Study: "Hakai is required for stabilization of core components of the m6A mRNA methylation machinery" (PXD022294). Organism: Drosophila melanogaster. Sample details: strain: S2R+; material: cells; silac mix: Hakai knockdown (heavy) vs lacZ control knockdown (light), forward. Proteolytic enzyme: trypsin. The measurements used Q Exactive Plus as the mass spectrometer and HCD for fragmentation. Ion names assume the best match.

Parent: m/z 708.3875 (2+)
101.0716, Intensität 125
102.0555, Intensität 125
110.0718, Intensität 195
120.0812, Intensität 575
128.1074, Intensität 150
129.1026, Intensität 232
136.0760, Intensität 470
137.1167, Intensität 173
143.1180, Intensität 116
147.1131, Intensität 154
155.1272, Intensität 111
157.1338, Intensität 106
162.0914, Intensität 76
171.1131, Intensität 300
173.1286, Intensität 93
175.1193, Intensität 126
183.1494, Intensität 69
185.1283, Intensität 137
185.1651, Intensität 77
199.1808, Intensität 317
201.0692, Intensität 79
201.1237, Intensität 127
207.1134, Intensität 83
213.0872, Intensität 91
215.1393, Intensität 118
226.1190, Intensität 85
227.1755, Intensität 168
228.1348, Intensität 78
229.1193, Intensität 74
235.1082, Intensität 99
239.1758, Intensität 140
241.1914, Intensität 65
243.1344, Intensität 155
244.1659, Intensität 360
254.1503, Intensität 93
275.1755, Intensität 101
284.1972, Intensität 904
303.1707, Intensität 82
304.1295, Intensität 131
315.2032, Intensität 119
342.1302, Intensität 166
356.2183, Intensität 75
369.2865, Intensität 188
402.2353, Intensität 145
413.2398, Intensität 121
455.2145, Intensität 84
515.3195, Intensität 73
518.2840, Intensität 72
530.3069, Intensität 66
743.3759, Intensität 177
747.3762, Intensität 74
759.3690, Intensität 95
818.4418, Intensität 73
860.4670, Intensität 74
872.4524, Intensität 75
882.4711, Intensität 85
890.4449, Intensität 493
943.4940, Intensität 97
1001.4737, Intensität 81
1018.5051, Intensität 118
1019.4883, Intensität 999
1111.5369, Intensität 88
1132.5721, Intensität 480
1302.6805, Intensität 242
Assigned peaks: 120.08 is imm(F), 129.10 is y(1)-H2O, 143.12 is a(2), 147.11 is y(1), 171.11 is b(2), 173.13 is internal-IS-CO, 199.18 is internal-LI-CO, 201.12 is internal-IS, 215.14 is internal-IQ(+0.98)-CO, 227.18 is internal-LI, 243.13 is internal-IQ(+0.98), 244.17 is y(2), 284.20 is b(3), 315.20 is y(3), 356.22 is internal-LIQ(+0.98), 402.24 is y(4), 413.24 is internal-GLIQ(+0.98), 515.32 is y(5), 743.38 is y(6), 890.44 is y(7), 1001.47 is y(8)-H2O, 1019.49 is y(8), 1132.57 is y(9), 1302.68 is y(11)
Call: IGLIQ(+0.98)FC(+125.05)ISAPK, 99%
Modified residues: deamidation on Q5 and N-ethylmaleimide on C7; Molecular formula: C66H106N14O18S; Calculated mass: 1414.7530 Da; Mass error: +5.2 ppm; Intensity explained: 60%; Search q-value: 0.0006; Protein match: T-complex protein 1 subunit delta (CCT4, Q9VK69); Location: 240-251; Stretches of unproven order: none